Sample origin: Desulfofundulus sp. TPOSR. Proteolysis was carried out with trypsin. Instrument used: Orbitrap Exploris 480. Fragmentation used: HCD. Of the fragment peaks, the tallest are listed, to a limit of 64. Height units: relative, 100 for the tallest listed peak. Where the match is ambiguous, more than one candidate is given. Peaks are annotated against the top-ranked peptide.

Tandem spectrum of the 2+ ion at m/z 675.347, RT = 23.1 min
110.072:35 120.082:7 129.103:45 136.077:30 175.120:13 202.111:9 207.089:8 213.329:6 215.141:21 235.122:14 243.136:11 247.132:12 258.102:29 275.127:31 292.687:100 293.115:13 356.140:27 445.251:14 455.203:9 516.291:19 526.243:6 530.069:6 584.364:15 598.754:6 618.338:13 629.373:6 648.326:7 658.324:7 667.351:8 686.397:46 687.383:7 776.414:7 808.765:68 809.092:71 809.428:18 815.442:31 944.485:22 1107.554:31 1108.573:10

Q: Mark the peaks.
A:
175.120  y1
445.251  y5
516.291  y6
629.373  y7
686.397  y8
815.442  y9
944.485  y10
1107.554  y11
243.136  b2
215.141  a2
136.077  imm(Y)

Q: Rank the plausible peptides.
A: ELYEEGLAGGGVR (0.90)

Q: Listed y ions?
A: y1, y5, y6, y7, y8, y9, y10 and y11.

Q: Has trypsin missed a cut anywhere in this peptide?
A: Missed sites: 0.

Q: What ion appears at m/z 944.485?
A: Assignment for m/z 944.485: y10, i.e. the last 10 residues (EEGLAGGGVR), charge 1+.